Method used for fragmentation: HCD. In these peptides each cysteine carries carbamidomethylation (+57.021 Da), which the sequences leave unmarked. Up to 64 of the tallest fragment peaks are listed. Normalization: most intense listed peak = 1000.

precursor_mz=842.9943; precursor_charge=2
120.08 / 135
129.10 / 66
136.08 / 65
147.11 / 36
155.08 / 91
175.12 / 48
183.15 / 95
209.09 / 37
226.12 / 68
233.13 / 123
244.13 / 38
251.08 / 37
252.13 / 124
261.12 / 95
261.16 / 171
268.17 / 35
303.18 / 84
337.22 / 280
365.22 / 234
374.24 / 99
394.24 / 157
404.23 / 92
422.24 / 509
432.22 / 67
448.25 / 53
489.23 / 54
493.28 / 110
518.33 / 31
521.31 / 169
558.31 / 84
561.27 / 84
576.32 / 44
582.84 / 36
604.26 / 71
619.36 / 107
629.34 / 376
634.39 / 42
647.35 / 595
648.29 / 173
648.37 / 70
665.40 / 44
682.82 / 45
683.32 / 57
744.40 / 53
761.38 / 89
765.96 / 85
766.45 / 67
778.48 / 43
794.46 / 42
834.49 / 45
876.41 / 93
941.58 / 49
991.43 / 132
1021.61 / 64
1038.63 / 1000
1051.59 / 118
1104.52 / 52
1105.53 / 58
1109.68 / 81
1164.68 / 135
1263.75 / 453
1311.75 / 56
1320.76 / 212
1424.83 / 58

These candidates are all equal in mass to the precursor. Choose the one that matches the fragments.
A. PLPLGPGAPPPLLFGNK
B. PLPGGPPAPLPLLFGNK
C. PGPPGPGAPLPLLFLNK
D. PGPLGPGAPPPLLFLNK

D fits best. In terms of matched b and y ions, the counts are 4 for A, 8 for B, 13 for C and 23 for D.

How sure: 99%
Ion assignments: 1038.63 y9, 647.35 b8, 422.24 b5, 1263.75 y12, 629.34 b8-H2O, 337.22 a4, 365.22 b4, 1320.76 y13, 261.16 y2, 521.31 y4, 394.24 a5, 120.08 imm(F), 1164.68 b13, 252.13 b3, 1051.59 b12, 493.28 int PLGPGA, 619.36 a8, 374.24 y3, 404.23 b5-H2O, 155.08 b2, 765.96 y15^2, 558.31 b7-H2O, 1109.68 y10, 226.12 int PGA, 129.10 y1-H2O, 1021.61 y9-NH3, 1424.83 b15, 1311.75 b14, 744.40 b9, 941.58 y8, 834.49 prec-NH3^2, 576.32 b7, 665.40 int PPPLLF, 634.39 y5, 794.46 y16^2, 244.13 y2-NH3, 147.11 y1, 268.17 int GPL, 518.33 int PPPLL